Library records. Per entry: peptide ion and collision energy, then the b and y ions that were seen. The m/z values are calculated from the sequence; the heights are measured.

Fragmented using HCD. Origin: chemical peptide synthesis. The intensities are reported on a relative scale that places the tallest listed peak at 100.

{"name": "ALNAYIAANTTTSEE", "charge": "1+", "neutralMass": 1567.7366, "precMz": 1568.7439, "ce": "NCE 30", "masses": [1003.521,902.473,788.430,717.393,646.356,533.272,465.183,370.208,299.171,277.103,185.128], "heights": [14,12,31,28,38,100,12,85,41,8,7], "annotation": ["b10","b9","b8","b7","b6","b5","y4","b4","b3","y2","b2"]}

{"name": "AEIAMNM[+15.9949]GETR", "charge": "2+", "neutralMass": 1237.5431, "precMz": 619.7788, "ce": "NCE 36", "masses": [1038.471,925.387,854.349,723.309,609.266,462.231,427.678,405.209,385.208,362.158,314.171,276.167,201.087,175.119], "heights": [9,53,38,35,13,30,4,3,11,3,33,23,100,74], "annotation": ["y9","y8","y7","y6","y5","y4","y7++","y3","b4","y6++","b3","y2","b2","y1"]}

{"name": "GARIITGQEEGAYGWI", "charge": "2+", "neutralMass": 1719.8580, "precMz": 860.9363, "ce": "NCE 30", "masses": [1403.691,1346.670,1183.607,1112.569,1055.548,926.505,797.463,795.389,702.349,673.839,669.404,612.383,592.307,556.788,538.266,528.278,511.335,463.756,398.251,375.203,318.181,285.167,132.102], "heights": [100,62,85,14,35,23,22,28,6,6,5,21,17,18,11,6,35,4,9,10,51,8,6], "annotation": ["b14","b13","b12","b11","b10","b9","b8","b15++","b14++","b13++","b7","b6","b12++","b11++","y4","b10++","b5","b9++","b4","y3","y2","b3","y1"]}

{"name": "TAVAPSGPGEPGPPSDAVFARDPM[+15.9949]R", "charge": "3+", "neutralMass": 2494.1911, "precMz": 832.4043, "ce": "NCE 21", "masses": [1112.526,1077.008,1039.003,1028.481,984.965,956.455,908.441,907.928,879.417,867.421,814.896,766.370,738.378,737.859,584.304,527.282,440.250,419.207,343.198,272.160], "heights": [3,100,3,11,10,23,2,3,3,17,51,13,3,2,7,2,2,10,40,14], "annotation": ["y22++","y21++","b22++","y20++","y19++","y18++","y7","y17++","y16++","b10","y15++","y14++","b9","y13++","b7","b6","b5","y3","b4","b3"]}

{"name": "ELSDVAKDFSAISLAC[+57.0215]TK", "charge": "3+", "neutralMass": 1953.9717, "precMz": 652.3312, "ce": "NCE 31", "masses": [1212.593,1163.558,950.498,913.472,863.466,856.930,813.414,792.428,755.900,706.366,679.344,670.848,615.298,592.312,544.261,479.228,408.191,396.718,340.176,296.660,248.160,243.134,147.113], "heights": [6,9,8,4,13,29,8,24,4,12,100,4,4,26,4,35,15,4,3,3,9,12,12], "annotation": ["y11","b11","y9","y17++","y8","y16++","y15++","y7","y14++","y13++","y6","y12++","b6","y5","b5","y4","y3","y7++","y6++","y5++","y2","b2","y1"]}

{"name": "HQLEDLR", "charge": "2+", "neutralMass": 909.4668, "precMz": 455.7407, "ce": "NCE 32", "masses": [773.415,736.362,645.357,623.278,532.273,508.251,403.230,379.209,288.203,266.125,175.119], "heights": [30,1,33,17,5,2,5,3,100,25,12], "annotation": ["y6","b6","y5","b5","y4","b4","y3","b3","y2","b2","y1"]}

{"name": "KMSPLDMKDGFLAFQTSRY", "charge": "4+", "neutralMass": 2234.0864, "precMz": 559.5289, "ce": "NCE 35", "masses": [1046.501,931.474,872.426,855.423,803.379,801.389,791.394,717.860,682.341,672.339,654.321,652.817,630.314,625.799,557.312,552.265,526.262,523.754,444.228,425.214,401.198,347.175,338.182,327.664,263.635,260.143,182.081], "heights": [2,4,5,3,12,19,3,14,13,17,65,1,1,18,11,3,98,3,2,28,7,22,6,4,2,10,100], "annotation": ["b9","b8","y7","b15++","b7","y6","b14++","b13++","b12++","b6","y5","y11++","y16+++","b11++","b5","b10++","y4","b9++","b4","y3","y6++","b3","y2","y5++","y4++","b2","y1"]}

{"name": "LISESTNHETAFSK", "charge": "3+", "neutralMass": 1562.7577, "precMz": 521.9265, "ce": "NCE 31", "masses": [1121.522,1034.490,933.442,819.400,725.844,682.341,669.302,625.786,561.265,553.298,517.749,467.225,452.250,381.213,234.145,227.175,147.113], "heights": [4,2,4,4,18,6,100,6,16,4,4,2,1,4,8,12,8], "annotation": ["y10","y9","y8","y7","y13++","y6","y12++","y11++","y10++","y5","y9++","y8++","y4","y3","y2","b2","y1"]}

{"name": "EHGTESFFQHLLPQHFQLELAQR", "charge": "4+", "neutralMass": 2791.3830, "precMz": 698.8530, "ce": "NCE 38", "masses": [1479.807,1366.723,1269.670,1141.611,1063.448,1004.552,935.389,865.478,857.484,842.768,826.397,796.949,788.321,762.367,740.407,729.425,713.841,683.865,657.299,641.253,635.339,616.341,600.757,577.321,571.309,554.221,487.299,425.178,374.215,324.130,303.178,267.109,175.119], "heights": [7,42,7,25,12,79,18,19,100,8,4,5,20,9,34,89,9,78,15,9,4,51,16,8,50,4,47,6,27,18,8,100,49], "annotation": ["y12","y11","y10","y9","b9","y8","b8","y14++","y7","y21+++","b14++","y13++","b7","b13++","y12++","y6","b12++","y11++","b11++","b6","y10++","y5","b10++","y14+++","y9++","b5","y4","b4","y3","b3","y2","b2","y1"]}

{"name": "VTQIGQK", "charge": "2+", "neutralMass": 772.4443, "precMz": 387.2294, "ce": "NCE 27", "masses": [573.336,332.193,329.182,287.171,275.171,201.123,147.113], "heights": [100,53,1,58,8,21,27], "annotation": ["y5","y3","b3","y5++","y2","b2","y1"]}